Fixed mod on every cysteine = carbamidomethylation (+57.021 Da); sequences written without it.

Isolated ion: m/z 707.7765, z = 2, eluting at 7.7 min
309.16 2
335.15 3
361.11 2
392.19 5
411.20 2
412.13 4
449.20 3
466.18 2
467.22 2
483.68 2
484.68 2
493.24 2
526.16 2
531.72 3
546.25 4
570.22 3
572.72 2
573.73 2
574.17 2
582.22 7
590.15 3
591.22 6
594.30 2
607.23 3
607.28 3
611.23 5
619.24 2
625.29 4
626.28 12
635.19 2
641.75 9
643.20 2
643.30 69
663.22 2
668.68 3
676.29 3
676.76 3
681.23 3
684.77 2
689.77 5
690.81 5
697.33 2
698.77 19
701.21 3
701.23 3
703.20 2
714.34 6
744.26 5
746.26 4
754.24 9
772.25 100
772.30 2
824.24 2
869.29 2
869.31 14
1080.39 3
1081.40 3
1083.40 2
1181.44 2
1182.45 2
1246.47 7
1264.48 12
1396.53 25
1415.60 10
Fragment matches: y3 = 335.15, y4 = 449.20, y5 = 546.25, y6 = 643.30, y7 = 714.34, b3 = 412.13, b5 = 701.21, b6 = 772.25, b7 = 869.31, b8^2 = 483.68, b9 = 1080.39, b10 = 1181.44, b10^2 = 591.22, b11^2 = 641.75, y6-H2O = 625.29, y6-NH3 = 626.28, y11-NH3^2 = 619.24, b6-H2O = 754.24, b10-H2O^2 = 582.22, b11-H2O = 1264.48, a6 = 744.26, precursor-H2O^2 = 698.77, b10 isotope = 1182.45
Matches: {"CHNCEAPPNTTN": "firm"}
Modified residues: only the fixed ones; Molecular formula: C54H83N19O22S2; Calculated mass: 1413.5401 Da; Precursor error: -1.2 ppm; Cleavages seen: 8 of 11; Residues the ladder does not order: C1-N3, C4-E5

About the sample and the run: Experimental condition: organism: Oncorhynchus mykiss. Protease: trypsin. Data acquired on timsTOF Pro.